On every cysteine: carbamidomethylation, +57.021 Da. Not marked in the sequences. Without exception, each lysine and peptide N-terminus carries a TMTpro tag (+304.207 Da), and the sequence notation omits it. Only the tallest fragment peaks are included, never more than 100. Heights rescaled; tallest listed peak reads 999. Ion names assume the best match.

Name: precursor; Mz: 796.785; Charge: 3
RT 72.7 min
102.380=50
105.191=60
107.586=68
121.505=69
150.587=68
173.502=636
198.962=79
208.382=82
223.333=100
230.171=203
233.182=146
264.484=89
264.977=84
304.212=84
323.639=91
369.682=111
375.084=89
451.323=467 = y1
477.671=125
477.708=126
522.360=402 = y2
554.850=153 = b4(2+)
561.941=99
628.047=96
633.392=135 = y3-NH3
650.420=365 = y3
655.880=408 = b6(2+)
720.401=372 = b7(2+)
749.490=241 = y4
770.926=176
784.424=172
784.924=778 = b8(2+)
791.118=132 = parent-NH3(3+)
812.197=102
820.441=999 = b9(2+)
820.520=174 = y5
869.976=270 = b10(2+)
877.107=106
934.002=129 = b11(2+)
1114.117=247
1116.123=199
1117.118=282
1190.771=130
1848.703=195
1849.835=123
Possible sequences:
1) KIEESDEEAVQAK, 0.99
PTMs: only the fixed ones
Chemical formula: C85[13C]21H177N19[15N]6O35
Intensity explained: 54%
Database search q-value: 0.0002
Protein: Lysine-specific demethylase 2A (Kdm2a, P59997)
Taxon: Mus musculus
Neutral mass: 2387.333 Da
Order taken from the database: K1-E4, S5-D6

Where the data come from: The sample originates from Mus musculus. Digestion protease: trypsin. Instrument and fragmentation method: Orbitrap Fusion, HCD.